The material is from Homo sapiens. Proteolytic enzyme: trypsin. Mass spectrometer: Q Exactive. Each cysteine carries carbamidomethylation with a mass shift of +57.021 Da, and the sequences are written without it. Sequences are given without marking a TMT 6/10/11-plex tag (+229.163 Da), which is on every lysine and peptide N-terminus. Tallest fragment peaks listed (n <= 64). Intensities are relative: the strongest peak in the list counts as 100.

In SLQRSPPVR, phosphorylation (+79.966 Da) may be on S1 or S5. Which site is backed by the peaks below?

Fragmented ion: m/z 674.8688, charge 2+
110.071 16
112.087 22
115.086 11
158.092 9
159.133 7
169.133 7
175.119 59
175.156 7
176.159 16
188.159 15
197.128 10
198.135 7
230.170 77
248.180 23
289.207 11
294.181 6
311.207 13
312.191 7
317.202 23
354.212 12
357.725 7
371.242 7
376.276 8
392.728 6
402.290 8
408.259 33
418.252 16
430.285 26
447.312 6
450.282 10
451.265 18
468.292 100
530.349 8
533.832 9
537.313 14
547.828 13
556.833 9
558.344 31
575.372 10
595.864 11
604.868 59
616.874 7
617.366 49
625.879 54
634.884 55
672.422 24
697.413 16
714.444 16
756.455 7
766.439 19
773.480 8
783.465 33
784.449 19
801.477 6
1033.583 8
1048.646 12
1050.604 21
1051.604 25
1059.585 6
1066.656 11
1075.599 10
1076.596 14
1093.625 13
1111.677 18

Assigned site S5: SLQRS[Phospho]PPVR. There is a fit between b1 at 317.202, b2 at 430.285 and b3 at 558.344 and S5, and none between b1 at 317.202, b2 at 430.285 and b3 at 558.344 and S1.

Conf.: confident
Fragment annotation:
ion	m/z
immonium R-NH3	112.087
y1-NH3	158.092
y1	175.119
intact tag	230.170
a1	289.207
int(PPV)	294.181
b1	317.202
y3-NH3	354.212
b4++	357.725
y3	371.242
a2	402.290
b2	430.285
y4-H2O	450.282
y4-NH3	451.265
y4	468.292
a3	530.349
y5-H3PO4	537.313
b3	558.344
parent-H3PO4++	625.879
b4-NH3	697.413
b4	714.444
b5-H3PO4	783.465